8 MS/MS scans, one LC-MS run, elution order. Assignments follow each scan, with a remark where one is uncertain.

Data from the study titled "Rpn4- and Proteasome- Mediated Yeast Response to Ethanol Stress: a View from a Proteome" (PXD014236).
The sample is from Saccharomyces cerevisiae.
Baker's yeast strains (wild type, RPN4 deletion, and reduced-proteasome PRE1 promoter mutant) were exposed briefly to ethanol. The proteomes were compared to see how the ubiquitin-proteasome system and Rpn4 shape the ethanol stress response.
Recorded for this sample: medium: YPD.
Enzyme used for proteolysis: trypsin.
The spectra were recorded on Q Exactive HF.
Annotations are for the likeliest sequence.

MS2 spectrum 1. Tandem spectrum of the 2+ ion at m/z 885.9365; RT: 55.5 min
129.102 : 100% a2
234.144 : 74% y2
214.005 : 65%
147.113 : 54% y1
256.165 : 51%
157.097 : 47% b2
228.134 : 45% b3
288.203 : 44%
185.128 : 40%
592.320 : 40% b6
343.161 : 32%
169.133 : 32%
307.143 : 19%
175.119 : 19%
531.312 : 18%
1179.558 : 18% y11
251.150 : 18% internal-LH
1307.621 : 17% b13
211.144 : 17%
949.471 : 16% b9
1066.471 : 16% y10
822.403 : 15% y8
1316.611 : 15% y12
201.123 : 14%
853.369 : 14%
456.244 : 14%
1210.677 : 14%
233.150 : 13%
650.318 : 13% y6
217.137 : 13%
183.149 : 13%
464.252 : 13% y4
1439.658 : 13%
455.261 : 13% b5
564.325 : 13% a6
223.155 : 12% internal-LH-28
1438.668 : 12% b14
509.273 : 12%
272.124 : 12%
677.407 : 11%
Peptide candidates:
  GVANLHLDEATGEMVSK: 99%
Elemental formula: C74H123N21O27S
Theoretical neutral mass: 1769.8618 Da
Share of listed intensity explained: 53%
Neutral mass: 1769.858 Da
Termini: one end was not made by the enzyme

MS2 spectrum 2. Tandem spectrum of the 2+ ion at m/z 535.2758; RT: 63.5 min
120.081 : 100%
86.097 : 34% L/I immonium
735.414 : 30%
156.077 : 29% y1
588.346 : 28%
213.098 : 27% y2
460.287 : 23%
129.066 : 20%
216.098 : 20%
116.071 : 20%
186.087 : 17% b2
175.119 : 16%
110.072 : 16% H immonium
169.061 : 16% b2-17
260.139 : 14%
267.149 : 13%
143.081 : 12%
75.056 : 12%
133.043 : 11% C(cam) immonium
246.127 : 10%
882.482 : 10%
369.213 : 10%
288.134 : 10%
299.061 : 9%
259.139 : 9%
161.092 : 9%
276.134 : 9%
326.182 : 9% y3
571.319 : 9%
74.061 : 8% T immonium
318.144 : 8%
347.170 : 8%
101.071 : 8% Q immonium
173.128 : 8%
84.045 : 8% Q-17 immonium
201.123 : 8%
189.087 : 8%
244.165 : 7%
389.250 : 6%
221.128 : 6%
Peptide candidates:
  GQC[+57.0215]LATLLGH: 65%
  something else: 35%
Neutral mass: 1068.537 Da

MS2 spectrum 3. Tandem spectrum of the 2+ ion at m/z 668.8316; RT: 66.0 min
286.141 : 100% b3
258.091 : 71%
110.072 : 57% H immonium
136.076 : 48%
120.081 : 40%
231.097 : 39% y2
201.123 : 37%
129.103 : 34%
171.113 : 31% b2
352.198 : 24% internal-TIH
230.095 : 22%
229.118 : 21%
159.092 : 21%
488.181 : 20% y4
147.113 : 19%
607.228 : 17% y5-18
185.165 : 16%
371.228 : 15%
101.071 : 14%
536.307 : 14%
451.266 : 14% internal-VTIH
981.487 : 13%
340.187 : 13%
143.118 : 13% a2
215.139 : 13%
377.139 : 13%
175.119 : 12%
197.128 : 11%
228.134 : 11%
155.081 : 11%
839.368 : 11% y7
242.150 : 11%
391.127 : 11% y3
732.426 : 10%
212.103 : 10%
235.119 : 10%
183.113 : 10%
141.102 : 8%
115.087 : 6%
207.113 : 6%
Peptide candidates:
  LGDLVTIHPC[+57.0215]PD: 99%
Elemental formula: C58H93N15O19S
Theoretical neutral mass: 1335.6493 Da
Share of listed intensity explained: 38%
Neutral mass: 1335.649 Da
Termini: one end was not made by the enzyme

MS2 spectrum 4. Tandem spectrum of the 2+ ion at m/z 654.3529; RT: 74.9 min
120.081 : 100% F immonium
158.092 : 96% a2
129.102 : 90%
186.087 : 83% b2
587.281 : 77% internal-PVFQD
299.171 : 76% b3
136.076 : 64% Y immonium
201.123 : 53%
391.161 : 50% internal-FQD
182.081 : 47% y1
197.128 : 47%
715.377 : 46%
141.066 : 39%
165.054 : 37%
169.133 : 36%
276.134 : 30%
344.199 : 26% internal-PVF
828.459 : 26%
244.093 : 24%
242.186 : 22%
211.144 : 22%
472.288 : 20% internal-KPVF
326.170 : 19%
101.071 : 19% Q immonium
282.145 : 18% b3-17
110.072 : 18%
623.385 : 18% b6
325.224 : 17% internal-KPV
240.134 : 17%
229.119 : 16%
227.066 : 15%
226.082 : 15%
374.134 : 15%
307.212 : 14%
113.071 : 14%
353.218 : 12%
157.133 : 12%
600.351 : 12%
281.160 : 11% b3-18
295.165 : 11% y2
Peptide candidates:
  NALKPVFQDLY: 99%
Elemental formula: C62H94N14O17
Theoretical neutral mass: 1306.6921 Da
Share of listed intensity explained: 53%
Neutral mass: 1306.691 Da
Termini: one end was not made by the enzyme

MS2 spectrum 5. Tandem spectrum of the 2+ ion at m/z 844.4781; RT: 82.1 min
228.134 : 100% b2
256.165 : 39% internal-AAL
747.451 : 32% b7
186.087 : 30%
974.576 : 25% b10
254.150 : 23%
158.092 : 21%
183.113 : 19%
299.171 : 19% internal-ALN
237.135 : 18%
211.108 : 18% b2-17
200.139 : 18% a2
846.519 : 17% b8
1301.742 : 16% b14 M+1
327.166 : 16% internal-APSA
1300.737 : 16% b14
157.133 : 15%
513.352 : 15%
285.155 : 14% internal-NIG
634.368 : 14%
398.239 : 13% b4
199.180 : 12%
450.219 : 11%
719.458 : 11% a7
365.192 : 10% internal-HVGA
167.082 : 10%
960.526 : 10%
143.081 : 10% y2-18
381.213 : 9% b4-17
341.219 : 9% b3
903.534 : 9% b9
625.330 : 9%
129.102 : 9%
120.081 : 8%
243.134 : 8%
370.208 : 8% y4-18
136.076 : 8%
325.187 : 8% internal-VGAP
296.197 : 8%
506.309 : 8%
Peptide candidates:
  LNIGIVHVGAPSAALNAA: 90%
Elemental formula: C75H126N22O22
Theoretical neutral mass: 1686.9417 Da
Share of listed intensity explained: 62%
Neutral mass: 1686.942 Da
Termini: one end was not made by the enzyme

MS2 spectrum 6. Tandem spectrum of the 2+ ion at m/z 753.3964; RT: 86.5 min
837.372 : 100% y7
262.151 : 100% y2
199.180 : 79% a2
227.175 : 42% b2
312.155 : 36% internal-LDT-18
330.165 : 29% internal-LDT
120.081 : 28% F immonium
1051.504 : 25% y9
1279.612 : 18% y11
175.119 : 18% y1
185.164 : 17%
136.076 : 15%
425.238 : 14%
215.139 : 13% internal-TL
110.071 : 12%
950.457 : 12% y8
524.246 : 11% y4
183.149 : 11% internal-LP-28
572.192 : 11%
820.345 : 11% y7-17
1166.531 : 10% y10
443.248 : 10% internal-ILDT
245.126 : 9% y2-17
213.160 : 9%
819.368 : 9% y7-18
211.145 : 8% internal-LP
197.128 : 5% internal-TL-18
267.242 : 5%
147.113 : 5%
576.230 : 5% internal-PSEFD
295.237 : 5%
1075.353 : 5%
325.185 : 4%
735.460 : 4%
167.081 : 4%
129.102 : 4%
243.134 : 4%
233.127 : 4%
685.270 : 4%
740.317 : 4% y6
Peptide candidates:
  LILDTLPSEFDSR: 99%
Elemental formula: C67H108N16O23
Theoretical neutral mass: 1504.7773 Da
Share of listed intensity explained: 83%
Neutral mass: 1504.778 Da
Termini: one end was not made by the enzyme

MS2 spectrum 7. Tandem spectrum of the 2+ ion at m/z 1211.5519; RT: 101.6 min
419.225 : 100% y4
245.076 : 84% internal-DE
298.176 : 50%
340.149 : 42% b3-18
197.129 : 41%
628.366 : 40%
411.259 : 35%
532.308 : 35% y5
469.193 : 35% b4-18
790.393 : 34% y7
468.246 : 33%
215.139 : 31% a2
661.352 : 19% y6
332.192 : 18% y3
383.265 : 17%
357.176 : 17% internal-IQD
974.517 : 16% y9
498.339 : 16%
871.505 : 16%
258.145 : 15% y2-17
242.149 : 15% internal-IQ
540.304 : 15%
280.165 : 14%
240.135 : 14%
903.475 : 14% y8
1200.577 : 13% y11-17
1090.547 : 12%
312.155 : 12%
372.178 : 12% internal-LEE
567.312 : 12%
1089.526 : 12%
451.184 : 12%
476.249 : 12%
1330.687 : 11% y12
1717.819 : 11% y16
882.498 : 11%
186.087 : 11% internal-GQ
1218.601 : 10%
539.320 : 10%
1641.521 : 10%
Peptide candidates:
  ELDEMSNGSEIQDALEEISGQK: 90%
Elemental formula: C98H160N26O43S
Theoretical neutral mass: 2421.0853 Da
Share of listed intensity explained: 57%
Neutral mass: 2421.089 Da
Termini: one end was not made by the enzyme

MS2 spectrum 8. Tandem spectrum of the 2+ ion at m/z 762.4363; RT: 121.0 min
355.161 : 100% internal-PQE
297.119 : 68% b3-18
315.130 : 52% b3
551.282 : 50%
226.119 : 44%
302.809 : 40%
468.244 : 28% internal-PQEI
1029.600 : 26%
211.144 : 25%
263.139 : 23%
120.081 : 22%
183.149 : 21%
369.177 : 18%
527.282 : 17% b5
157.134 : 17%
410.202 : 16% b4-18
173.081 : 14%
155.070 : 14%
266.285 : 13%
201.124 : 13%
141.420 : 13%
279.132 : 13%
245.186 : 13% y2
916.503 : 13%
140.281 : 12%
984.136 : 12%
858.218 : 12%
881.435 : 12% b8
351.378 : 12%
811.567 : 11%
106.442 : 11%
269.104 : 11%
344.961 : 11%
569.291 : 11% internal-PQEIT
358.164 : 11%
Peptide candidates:
  EGQIVPQEITLALL: 85%
  something else: 15%
Elemental formula: C69H118N16O22
Theoretical neutral mass: 1522.8607 Da
Share of listed intensity explained: 40%
Neutral mass: 1522.858 Da
Termini: one end was not made by the enzyme